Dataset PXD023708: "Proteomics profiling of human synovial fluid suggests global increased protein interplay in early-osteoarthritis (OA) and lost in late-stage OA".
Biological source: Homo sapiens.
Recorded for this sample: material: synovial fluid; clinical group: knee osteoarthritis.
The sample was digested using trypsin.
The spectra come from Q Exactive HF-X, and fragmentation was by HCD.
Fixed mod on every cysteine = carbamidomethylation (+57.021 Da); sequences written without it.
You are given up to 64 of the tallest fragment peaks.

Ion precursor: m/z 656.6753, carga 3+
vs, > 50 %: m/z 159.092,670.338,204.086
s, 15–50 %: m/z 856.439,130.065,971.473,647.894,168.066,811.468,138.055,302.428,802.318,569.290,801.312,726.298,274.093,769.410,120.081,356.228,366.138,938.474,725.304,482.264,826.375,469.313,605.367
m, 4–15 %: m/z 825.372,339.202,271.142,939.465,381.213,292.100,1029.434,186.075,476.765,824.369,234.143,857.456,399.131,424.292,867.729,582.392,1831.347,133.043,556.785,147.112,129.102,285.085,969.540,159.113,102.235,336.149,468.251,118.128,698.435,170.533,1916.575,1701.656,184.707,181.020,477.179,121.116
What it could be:
#1 NLKLLDNWDSVTSTFSK 99%
Theoretical neutral mass: 1967.0000 Da
Precursor mass error: +2.1 ppm
Share of listed intensity explained: 42%
Cleavages seen: 13 of 16
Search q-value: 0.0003
Precursor neutral mass: 1967.004 Da
Peak annotations: 159.092: immonium W, 670.338: y6, 856.439: y8, 971.473: y9, 811.468: b7, 569.290: y5, 769.410: y7, 120.081: immonium F, 356.228: b3, 482.264: y4, 469.313: b4, 339.202: b3-NH3, 381.213: y3, 234.143: y2, 582.392: b5, 556.785: b9^2, 147.112: y1, 129.102: y1-H2O